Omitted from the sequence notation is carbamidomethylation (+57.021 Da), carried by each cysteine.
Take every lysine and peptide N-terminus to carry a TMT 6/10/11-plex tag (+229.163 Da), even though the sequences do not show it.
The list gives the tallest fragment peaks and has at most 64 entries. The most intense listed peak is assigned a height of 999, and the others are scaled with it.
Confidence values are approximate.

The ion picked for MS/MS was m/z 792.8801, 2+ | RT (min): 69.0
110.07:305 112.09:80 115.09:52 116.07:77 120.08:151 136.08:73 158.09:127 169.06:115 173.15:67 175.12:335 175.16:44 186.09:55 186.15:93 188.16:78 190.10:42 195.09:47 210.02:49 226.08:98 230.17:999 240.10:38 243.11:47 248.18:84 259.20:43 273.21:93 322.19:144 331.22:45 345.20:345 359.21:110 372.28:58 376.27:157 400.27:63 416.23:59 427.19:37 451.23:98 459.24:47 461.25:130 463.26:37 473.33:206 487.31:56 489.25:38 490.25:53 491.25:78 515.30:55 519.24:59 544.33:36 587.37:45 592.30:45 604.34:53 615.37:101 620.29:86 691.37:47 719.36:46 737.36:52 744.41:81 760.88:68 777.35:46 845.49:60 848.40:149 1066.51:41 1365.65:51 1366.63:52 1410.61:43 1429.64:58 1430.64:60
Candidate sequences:
1. ECTVEFEGQTR, probability 99%
Formula: C63[13C]4H106N17[15N]O24S | Calculated monoisotopic mass: 1583.7453 Da | Intensity explained: 40% | Cleavages seen: 7 of 10 | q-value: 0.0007 | Protein match: Vacuolar protein sorting-associated protein 8 homolog (VPS8, Q8N3P4) | Location: 1293-1303 | Measured neutral mass: 1583.746 Da | Order taken from the database: F6-E7, G8-T10
Peak assignments: 112.09: imm R-NH3; 120.08: imm F; 158.09: y1-NH3; 175.12: y1; 230.17: tag ion; 331.22: a1; 359.21: b1; 461.25: y4; 519.24: b2; 592.30: a3; 620.29: b3; 691.37: a4; 719.36: b4; 737.36: y6; 848.40: b5; 1066.51: y9

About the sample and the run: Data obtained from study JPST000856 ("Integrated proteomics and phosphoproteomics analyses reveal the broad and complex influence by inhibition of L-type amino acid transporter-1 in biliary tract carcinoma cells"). Species: Homo sapiens. Experimental condition: strain: KKU-055; material: biliary tract cancer cells; extract: whole proteome. The protease here was trypsin. The data come from Q Exactive.